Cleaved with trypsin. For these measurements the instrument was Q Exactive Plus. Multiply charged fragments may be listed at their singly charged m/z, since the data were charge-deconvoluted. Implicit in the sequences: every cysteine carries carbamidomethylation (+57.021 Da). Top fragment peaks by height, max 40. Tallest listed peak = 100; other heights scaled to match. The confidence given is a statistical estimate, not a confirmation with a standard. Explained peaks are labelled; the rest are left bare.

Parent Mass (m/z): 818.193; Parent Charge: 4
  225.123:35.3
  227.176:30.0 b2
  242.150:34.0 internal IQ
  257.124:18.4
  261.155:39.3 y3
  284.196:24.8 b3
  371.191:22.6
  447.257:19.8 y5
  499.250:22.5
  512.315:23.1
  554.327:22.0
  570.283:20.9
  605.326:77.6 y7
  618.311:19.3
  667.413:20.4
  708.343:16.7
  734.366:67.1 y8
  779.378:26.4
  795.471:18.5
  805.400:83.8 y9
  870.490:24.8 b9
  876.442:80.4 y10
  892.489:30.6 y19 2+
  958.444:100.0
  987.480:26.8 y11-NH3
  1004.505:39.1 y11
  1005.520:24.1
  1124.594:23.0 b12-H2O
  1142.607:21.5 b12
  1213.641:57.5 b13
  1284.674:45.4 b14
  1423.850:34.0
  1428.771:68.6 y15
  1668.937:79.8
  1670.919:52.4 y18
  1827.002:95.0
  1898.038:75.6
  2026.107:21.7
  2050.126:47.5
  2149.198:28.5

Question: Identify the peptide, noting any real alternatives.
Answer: IIGIDLGTSNSAAAAMIGGKPTIIQAAEGTSVGGK
Estimated confidence: high

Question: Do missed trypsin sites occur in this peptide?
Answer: No missed sites.

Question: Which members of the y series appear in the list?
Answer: y3, y5, y7, y8, y9, y10, y11, y15, y18 and y19.

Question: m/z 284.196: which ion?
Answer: m/z 284.196: b3, the first 3 residues (IIG), charge 1+.

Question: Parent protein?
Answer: Chaperone protein DnaK (dnaK, A0A060HMF2), residues 4 to 38.